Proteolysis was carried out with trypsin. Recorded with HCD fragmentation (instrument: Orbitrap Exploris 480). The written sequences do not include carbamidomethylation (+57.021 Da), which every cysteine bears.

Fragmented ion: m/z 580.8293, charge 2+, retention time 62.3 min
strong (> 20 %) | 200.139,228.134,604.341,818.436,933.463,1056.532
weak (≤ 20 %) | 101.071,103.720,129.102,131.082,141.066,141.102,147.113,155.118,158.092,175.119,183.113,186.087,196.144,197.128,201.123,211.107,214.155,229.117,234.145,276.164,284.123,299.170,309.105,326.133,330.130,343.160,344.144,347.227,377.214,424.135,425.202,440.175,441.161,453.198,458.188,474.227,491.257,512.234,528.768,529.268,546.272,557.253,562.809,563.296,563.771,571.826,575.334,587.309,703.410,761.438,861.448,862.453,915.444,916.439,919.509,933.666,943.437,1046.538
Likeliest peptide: QLGTSVDLISK
Certainty: 90%
Monoisotopic mass: 1159.6449 Da
Explained intensity: 8%
Cleavages seen: 7 of 10
Order not fixed by the main ion series: Q1-L2, S5-V6, D7-L8
Ions assigned: parent-H2O++ 571.83; y9 919.51; a2 214.16; y7 761.44; y1-H2O 129.10; y2 234.15; y1 147.11; b3 299.17; y5 575.33; y3 347.23; a1 101.07
Further peaks fit a co-eluting peptide: NLDDVLNTTR, 2+, precursor 580.80. Ions: y1 175.12; b2 228.13; y2 276.16; b3 343.16; y3 377.21; b4 458.19; y4 491.26; b5 557.25; y5 604.34; y6 703.41; y7 818.44; y8 933.46; y9 1046.54